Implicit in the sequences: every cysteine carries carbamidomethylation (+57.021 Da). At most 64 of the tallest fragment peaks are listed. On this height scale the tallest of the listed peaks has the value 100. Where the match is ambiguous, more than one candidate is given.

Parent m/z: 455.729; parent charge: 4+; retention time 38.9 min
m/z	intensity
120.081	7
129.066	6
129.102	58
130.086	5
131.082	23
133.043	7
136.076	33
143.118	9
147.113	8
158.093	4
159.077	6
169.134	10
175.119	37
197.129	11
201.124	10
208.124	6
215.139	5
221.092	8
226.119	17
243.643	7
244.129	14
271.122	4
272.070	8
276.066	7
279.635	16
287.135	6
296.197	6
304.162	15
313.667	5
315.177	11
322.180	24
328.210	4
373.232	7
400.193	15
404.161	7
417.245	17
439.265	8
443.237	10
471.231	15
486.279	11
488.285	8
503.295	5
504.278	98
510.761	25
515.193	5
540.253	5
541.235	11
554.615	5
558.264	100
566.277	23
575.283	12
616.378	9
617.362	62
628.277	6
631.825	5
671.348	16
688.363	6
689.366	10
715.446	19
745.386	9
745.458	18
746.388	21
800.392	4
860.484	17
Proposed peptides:
  SARQDLECDKISLER 99%
PTMs: only the fixed ones | Molecular formula: C73H126N24O28S | From protein: Cingulin (CGN, Q9P2M7) | Observed mass: 1818.887 Da
Assigned peaks: a2 (131.08) | C(cam) immonium (133.04) | b3++ (158.09) | b2 (159.08) | y1 (175.12) | int IS (201.12) | y4-NH3++ (244.13) | b5-NH3++ (271.12) | int CD (276.07) | b5++ (279.64) | y2-NH3 (287.14) | y2 (304.16) | b3 (315.18) | y6++ (373.23) | int RQD (400.19) | int CDK (404.16) | y3 (417.25) | b4 (443.24) | int ARQD (471.23) | y4 (504.28) | y8++ (510.76) | b5-H2O (540.25) | b5-NH3 (541.24) | y13+++ (554.62) | b5 (558.26) | y9-H2O++ (566.28) | y9++ (575.28) | y5 (617.36) | y10++ (631.83) | b6 (671.35) | y6 (745.46) | b7 (800.39) | y7 (860.48)

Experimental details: This sample is of Homo sapiens origin. Experimental condition: clinical group: histologically normal; time: fetal; material: liver; extract: basic reversed-phase peptide fractionation; method: basic reversed-phase fractionation, LTQ Orbitrap Elite; fraction: 09. Digestion of the proteins employed trypsin. Ions fragmented via HCD.